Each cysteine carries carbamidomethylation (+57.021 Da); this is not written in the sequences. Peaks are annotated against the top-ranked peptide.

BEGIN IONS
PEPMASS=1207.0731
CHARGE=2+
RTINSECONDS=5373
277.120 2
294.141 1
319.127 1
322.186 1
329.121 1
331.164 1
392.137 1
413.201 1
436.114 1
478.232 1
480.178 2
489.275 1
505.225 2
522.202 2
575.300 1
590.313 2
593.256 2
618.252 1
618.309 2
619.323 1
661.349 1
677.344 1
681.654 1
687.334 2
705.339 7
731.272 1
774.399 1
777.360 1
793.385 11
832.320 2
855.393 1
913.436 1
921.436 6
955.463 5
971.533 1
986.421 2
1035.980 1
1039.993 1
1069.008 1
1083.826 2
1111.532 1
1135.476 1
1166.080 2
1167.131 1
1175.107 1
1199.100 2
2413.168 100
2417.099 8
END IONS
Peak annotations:
m/z 322.186: y2
m/z 793.385: y7
m/z 921.436: y8
m/z 1069.008: y19^2+
m/z 277.120: b2
m/z 392.137: b3
m/z 505.225: b4
m/z 618.309: b5
m/z 705.339: b6
m/z 687.334: b6-H2O
m/z 590.313: a5
m/z 677.344: a6
Candidates, best first:
1) FEDLLSPVEYDALQSPSEAFR (prob. 0.90)
Modified residues: none; Formula: C109H161N25O37; Protein: Polymerase (RNA) I polypeptide E, 53kDa (POLR1E, Q3SZ29); Residues: 216-236; Order not shown by the fragments: F1-E2, P7-L13, S15-A19, F20-R21

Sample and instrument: In terms of species, the sample is from Bos taurus. Embryo pools lysed, reduced, alkylated and Trypsin/LysC digested with PreOmics iST kit; one embryo-equivalent (~300 ng) on Aurora C18 nanoLC column, 120 min gradient, timsTOF Pro DDA-PASEF; spectral counting quantification. Sample details: strain: Holstein (donor dams); material: pooled embryos; setting: developed in vivo; time: blastocyst. Proteolysis: trypsin. MS used: timsTOF Pro.